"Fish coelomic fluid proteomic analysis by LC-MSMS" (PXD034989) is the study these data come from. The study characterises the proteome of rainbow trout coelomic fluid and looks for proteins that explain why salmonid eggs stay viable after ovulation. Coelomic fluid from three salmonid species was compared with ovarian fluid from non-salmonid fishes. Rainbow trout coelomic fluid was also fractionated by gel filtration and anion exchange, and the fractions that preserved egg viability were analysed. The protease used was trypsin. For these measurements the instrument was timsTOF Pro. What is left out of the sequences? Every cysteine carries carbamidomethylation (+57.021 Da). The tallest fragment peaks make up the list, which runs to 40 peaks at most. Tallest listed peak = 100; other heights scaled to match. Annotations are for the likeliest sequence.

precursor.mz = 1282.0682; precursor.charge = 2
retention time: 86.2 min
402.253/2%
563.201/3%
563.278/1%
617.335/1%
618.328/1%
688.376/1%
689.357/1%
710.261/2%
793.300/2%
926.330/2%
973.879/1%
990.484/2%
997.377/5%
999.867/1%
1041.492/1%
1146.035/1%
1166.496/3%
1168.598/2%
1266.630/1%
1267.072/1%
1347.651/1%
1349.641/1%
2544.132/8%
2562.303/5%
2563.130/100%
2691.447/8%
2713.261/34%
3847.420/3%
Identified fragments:
ion	m/z
y3	402.253
b5	563.201
y6	617.335
y7	688.376
b6	710.261
b7-H2O	793.300
b8	926.330
y10	990.484
b9	997.377
y20-H2O 2+	1041.492
prec	2563.130
Best hit: DCMGVFTDAGLMFQSNTAGGTNIR 0.90
PTMs: only the fixed ones
Calculated mass: 2562.1301 Da
Mass error: -3.2 ppm
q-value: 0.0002